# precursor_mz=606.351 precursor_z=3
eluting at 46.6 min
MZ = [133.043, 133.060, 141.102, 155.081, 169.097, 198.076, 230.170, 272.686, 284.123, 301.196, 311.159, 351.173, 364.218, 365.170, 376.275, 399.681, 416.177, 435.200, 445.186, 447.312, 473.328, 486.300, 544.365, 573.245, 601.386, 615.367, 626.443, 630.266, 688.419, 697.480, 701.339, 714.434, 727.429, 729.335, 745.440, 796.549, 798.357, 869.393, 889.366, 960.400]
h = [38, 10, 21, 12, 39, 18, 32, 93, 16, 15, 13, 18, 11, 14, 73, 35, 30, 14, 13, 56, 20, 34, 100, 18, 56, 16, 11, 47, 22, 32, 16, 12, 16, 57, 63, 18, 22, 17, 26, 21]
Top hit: K(tmt)QEVLEIFDPLTR
Confidence: 0.40
Precursor neutral mass: 1816.031 Da
Assignments: {"230.170": "cleaved tag", "486.300": "y4", "615.367": "b3", "714.434": "b4"}

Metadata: Sample species: Oceanidesulfovibrio marinus. The sample: run type: fraction series; strain: CS1; material: cells. The proteins were cleaved with trypsin. Measured on Q Exactive Plus (HCD).